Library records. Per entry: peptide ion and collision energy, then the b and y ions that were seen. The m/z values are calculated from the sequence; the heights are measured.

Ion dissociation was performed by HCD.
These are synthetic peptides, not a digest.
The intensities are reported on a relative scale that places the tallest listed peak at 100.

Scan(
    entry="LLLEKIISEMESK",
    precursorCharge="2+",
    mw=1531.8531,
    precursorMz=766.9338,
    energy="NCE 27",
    msms=[(1386.755, 5, "b12"), (1306.692, 29, "y11"), (1299.723, 20, "b11"), (1193.608, 37, "y10"), (1170.680, 7, "b10"), (1064.566, 52, "y9"), (1039.640, 13, "b9"), (936.471, 82, "y8"), (910.597, 9, "b8"), (823.565, 36, "b7"), (823.387, 72, "y7"), (710.481, 41, "b6"), (710.303, 45, "y6"), (693.881, 2, "b12(2+)"), (653.850, 100, "y11(2+)"), (650.365, 2, "b11(2+)"), (623.271, 12, "y5"), (597.397, 21, "b5"), (597.308, 14, "y10(2+)"), (532.786, 12, "y9(2+)"), (494.228, 21, "y4"), (469.302, 31, "b4"), (363.187, 10, "y3"), (340.259, 24, "b3"), (234.145, 48, "y2"), (227.175, 54, "b2"), (147.113, 9, "y1")]
)

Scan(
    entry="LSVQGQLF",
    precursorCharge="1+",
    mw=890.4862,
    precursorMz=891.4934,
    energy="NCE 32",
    msms=[(726.414, 40, "b7"), (613.330, 79, "b6"), (592.309, 46, "y5"), (485.272, 56, "b5"), (428.250, 100, "b4"), (300.192, 40, "b3"), (279.170, 88, "y2"), (201.123, 82, "b2"), (166.086, 40, "y1")]
)

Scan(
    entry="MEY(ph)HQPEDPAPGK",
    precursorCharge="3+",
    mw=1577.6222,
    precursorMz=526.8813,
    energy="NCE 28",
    msms=[(1110.360, 9, "b8"), (810.399, 39, "y8"), (769.237, 28, "b5"), (724.298, 21, "y12(2+)"), (713.346, 8, "y7"), (659.777, 14, "y11(2+)"), (641.179, 20, "b4"), (604.210, 5, "b9(2+)"), (584.304, 14, "y6"), (555.684, 42, "b8(2+)"), (498.170, 5, "b7(2+)"), (469.277, 82, "y5"), (405.703, 23, "y8(2+)"), (385.122, 24, "b5(2+)"), (372.224, 9, "y4"), (301.187, 100, "y3"), (261.090, 13, "b2"), (235.142, 11, "y5(2+)"), (204.134, 14, "y2"), (147.113, 12, "y1")]
)